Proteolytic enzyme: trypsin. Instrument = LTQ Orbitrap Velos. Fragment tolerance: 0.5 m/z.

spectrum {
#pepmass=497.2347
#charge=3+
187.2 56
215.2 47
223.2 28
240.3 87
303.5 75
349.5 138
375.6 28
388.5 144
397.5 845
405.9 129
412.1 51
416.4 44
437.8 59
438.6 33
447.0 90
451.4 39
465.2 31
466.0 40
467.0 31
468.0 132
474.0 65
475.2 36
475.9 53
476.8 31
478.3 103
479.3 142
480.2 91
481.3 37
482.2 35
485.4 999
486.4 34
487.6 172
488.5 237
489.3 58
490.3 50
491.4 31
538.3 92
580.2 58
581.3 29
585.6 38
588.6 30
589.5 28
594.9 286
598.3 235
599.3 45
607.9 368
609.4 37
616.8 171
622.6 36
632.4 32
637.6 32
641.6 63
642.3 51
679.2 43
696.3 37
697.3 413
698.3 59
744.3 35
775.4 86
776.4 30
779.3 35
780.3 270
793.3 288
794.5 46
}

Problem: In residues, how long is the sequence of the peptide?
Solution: 13 amino acid residues.

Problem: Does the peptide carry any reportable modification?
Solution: None to report.

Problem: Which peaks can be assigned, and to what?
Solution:
397.5 → y7²⁺
697.3 → b6
607.9 → y11-H2O²⁺
793.3 → y7
598.3 → b5
616.8 → y11²⁺
349.5 → b6²⁺
468.0 → b9-H2O²⁺
538.3 → y4
447.0 → y8²⁺
775.4 → y7-H2O
698.3 → b6 13C
599.3 → b5 13C
609.4 → y5
696.3 → y6
776.4 → y7-H2O 13C

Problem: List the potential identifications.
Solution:
1) EQPNEVPSAYEAR: 99%

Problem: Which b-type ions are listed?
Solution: b5 and b6.